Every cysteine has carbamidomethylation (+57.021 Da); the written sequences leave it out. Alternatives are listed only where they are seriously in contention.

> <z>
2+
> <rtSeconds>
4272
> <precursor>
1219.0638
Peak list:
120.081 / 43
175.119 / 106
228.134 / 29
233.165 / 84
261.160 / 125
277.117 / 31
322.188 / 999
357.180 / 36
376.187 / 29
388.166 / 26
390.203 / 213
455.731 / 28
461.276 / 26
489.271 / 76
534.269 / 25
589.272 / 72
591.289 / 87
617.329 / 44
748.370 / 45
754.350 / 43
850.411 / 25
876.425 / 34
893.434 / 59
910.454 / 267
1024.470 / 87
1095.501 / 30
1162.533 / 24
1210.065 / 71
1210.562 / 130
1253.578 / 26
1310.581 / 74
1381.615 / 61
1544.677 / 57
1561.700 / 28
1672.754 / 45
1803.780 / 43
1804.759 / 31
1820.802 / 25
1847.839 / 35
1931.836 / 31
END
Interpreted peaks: 175.119: y1 +R, 322.188: y2 +F, 534.269: y4 +PD, 591.289: y5 +G, 910.454: y7 +YR, 1820.802: y16, 1024.470: y18^2 +VQ, 1162.533: y20^2 +FE, 261.160: b2 +LF, 390.203: b3 +E, 489.271: b4 +V, 617.329: b5 +Q, 893.434: y7-NH3, 1310.581: y12-NH3, 1381.615: y13-NH3, 1803.780: y16-NH3, 1931.836: y17-NH3, 233.165: a2, 461.276: a4, 1210.065: precursor-H2O^2, 1210.562: precursor-NH3^2, 228.134: internal VQ, 277.117: internal FE, 357.180: internal EVQ, 376.187: internal FEV, 120.081: imm F
Likeliest peptide: LFEVQM[+15.9949]QFAGSASDYRGPDFR
Confidence in the match: almost certain, 99%
Other candidates: none close
Elemental formula: C108H157N29O34S
Explained intensity: 84%
Cleavages seen: 10 of 20
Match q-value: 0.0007

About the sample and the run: Sample conditions: organism: Blastocrithidia nonstop; strain: p57; material: cells; extract: tryptic peptides (FASP). The digesting enzyme was trypsin. Fragment spectra were generated by HCD and measured on LTQ Orbitrap Elite.